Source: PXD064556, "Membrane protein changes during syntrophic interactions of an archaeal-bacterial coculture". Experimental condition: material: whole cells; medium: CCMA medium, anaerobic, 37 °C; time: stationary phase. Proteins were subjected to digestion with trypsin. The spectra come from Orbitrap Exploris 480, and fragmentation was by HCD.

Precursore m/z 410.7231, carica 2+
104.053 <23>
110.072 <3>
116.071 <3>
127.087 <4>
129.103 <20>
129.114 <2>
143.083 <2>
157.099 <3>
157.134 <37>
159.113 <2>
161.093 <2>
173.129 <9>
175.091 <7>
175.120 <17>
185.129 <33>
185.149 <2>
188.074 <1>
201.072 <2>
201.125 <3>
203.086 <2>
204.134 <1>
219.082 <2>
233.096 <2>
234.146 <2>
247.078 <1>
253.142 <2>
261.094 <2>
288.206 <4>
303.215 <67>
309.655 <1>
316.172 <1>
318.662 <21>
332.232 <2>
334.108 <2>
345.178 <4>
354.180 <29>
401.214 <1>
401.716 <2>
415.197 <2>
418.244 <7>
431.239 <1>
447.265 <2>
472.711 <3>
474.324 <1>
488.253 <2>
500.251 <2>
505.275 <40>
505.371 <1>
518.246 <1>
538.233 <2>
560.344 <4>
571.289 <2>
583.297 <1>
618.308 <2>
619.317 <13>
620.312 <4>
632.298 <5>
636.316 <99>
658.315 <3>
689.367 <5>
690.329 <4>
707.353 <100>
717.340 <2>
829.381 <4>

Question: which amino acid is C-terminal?
Arginine, symbol R.

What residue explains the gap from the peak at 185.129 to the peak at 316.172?
Difference 131.043, in line with methionine (M) (residue mass 131.040).

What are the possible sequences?
IAMSDKR
P(correct): 99%

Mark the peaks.
M immonium 104.053; R immonium 129.114; a2 157.134; int. AM-CO 175.091; y1 175.120; b2 185.129; int. MS-H2O 201.072; int. AM 203.086; int. MS 219.082; y4++ 253.142; y2 303.215; y5-H2O++ 309.655; b3 316.172; y5++ 318.662; int. MSD 334.108; y6-H2O++ 345.178; y6++ 354.180; y3-NH3 401.214; parent-H2O++ 401.716; y3 418.244; y4-NH3 488.253; y4 505.275; y5-H2O 618.308; y5 636.316; y6-NH3 690.329; y6 707.353